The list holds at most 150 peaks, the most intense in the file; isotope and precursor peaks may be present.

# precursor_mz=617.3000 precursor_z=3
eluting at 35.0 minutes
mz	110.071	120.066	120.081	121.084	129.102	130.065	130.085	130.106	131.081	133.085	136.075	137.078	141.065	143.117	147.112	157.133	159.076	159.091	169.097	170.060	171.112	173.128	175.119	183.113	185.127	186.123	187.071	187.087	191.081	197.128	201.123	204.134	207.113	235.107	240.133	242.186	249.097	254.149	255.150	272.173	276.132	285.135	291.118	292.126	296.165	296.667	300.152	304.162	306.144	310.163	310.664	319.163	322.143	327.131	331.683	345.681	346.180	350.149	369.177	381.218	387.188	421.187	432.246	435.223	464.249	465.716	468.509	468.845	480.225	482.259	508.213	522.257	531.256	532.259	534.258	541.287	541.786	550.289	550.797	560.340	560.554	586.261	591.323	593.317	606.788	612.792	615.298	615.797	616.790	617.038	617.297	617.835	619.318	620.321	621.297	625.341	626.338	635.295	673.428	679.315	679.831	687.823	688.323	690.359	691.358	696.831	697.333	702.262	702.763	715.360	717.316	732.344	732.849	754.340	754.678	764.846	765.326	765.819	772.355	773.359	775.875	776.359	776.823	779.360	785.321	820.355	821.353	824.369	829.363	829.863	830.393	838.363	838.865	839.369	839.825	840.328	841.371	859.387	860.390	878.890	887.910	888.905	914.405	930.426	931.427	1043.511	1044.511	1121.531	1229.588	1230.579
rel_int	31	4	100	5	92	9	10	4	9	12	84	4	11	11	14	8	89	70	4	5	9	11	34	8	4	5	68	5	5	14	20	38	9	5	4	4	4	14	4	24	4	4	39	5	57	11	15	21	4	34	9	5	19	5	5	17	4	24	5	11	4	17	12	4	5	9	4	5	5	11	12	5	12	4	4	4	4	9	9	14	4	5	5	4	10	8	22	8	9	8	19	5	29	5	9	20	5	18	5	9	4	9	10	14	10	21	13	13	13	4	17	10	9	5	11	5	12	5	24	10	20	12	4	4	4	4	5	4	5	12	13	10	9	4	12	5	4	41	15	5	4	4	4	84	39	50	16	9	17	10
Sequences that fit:
  DALSAYWIASHTTEER | 0.90
Formula: C81H120N22O28 | Calculated mass: 1848.8642 Da | Precursor mass error: +7.5 ppm | Explained intensity: 48% | Bonds covered: 13 of 15 | Order not shown by the fragments: D1-A2, T13-E14
Ions assigned:
mz,ion
110.071,immonium H
136.075,immonium Y
137.078,immonium Y isotope
157.133,internal AL-CO
159.076,a2
159.091,immonium W
173.128,internal LS-CO
175.119,y1
183.113,internal LS-H2O
185.127,internal AL
187.071,b2
201.123,internal LS
207.113,internal AY-CO
235.107,internal AY
300.152,b3
304.162,y2
350.149,internal YW
369.177,b4-H2O
387.188,b4
421.187,y7-H2O^2
435.223,internal LSAY
465.716,y8^2
522.257,y9^2
534.258,y4
606.788,y10-NH3^2
615.298,y10^2
615.797,y10^2 isotope
617.297,precursor^3
635.295,y5
687.823,y11-H2O^2
688.323,y11-NH3^2
696.831,y11^2
697.333,y11^2 isotope
732.344,y12^2
732.849,y12^2 isotope
754.340,y6-H2O
764.846,b14-H2O^2
772.355,y6
773.359,y6 isotope
775.875,y13^2
841.371,y7-H2O
859.387,y7
860.390,y7 isotope
930.426,y8
931.427,y8 isotope
1043.511,y9
1044.511,y9 isotope
1229.588,y10

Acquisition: Sample organism: Homo sapiens. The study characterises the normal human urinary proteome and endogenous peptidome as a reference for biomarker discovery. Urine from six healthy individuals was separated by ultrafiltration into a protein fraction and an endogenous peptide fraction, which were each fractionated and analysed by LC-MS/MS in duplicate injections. The technique used to fragment the peptides was HCD.